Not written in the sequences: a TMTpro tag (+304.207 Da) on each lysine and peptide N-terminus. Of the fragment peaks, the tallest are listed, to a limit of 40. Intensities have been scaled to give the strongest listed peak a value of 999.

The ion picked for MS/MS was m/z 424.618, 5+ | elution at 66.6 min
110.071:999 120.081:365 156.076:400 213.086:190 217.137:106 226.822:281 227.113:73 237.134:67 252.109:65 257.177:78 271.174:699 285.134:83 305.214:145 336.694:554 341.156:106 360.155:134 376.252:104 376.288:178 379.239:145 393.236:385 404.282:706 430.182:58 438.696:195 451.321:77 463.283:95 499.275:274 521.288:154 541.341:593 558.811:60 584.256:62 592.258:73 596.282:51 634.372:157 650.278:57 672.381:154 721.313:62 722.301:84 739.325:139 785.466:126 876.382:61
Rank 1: VHMLPDFVHFNHNAH
Confidence: 99%
Next best: none
Chemical formula: C91[13C]7H140N26[15N]2O23S; Monoisotopic mass: 2118.0542 Da; Share of listed intensity explained: 83%; Bonds covered: 11 of 14; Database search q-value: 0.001; Taxon: Bdellovibrio bacteriovorus; Observed mass: 2118.054 Da
Matched peaks: 110.071 is Imm-H; 404.282 is b1; 271.174 is b2^2; 541.341 is b2; 336.694 is b3^2; 156.076 is y1; 393.236 is b4^2; 120.081 is Imm-F; 499.275 is b6^2; 438.696 is y7^2; 213.086 is int. PD; 376.288 is a1; 672.381 is b3; 305.214 is tag ion; 739.325 is y6; 360.155 is int. PDF; 785.466 is b4; 341.156 is y3; 722.301 is y6-17; 285.134 is int. HF; 227.113 is y2; 592.258 is y5; 237.134 is int. VH; 252.109 is int. NH; 876.382 is y7; 430.182 is y7-17^2; 596.282 is int. PDFVH

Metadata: Proteins were subjected to digestion with trypsin. MS/MS acquired on Orbitrap Fusion Lumos.